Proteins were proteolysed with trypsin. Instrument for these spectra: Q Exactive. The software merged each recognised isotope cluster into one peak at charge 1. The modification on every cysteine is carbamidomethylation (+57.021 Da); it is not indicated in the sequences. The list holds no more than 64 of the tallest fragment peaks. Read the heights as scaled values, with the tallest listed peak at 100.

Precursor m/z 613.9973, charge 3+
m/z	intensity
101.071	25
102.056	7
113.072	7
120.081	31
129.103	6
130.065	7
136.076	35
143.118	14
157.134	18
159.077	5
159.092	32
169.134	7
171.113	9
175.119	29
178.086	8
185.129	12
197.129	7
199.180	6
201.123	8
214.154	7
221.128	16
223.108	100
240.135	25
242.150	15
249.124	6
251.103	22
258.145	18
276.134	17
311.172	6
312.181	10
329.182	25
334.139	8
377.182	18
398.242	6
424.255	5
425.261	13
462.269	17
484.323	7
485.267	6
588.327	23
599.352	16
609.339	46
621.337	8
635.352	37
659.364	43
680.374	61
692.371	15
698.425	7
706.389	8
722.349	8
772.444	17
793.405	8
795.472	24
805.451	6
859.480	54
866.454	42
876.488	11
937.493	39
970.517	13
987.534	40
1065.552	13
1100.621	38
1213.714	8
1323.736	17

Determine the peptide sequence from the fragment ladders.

Precursor record: m/z 613.9973 | charge 3+ | neutral mass 1838.970 Da.

Reading the y ions from the C-terminus, with water plus a proton (19.018) as the start:
y1 175.119: +156.101 = R
y2 312.181: +137.062 = H
y3 425.261: +113.080 = L/I
y4 588.327: +163.066 = Y
y5 659.364: +71.037 = A
y6 772.444: +113.080 = L/I
y7 859.480: +87.036 = S
y8 987.534: +128.054 = Q
y9 1100.621: +113.087 = L/I
y10 1213.714: +113.093 = L/I
Subtracting the last y ion from MH+: 626.26 = an unread stretch

Together the steps give {626.26}LLQSLAYLHR, with each open stretch written as its mass. Mass does not tell L from I, so L stands for either.

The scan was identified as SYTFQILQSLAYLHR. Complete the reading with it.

SYTFQ accounts for the 626.26 gap (calc. 626.270).
Total: 1838.968 Da calculated, 1838.970 Da from the precursor.

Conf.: 99%
Annotation: a2 223.108, y7 859.480, y5 659.364, y8 987.534, y9 1100.621, immonium Y 136.076, immonium F 120.081, y1 175.119, immonium Q 101.071, internal LQS 329.182, y4 588.327, b2 251.103, internal LA-CO 157.134, internal TFQ 377.182, internal FQ 276.134, y6 772.444, internal TF-CO 221.128, internal QI 242.150, y8-NH3 970.517, y3 425.261, internal LA 185.129, y2 312.181, b6-H2O 722.349, y10 1213.714, internal SL 201.123, b3-H2O 334.139, internal QI-CO 214.154, internal TF 249.124, y8-H2O++ 485.267, internal LQS-H2O 311.172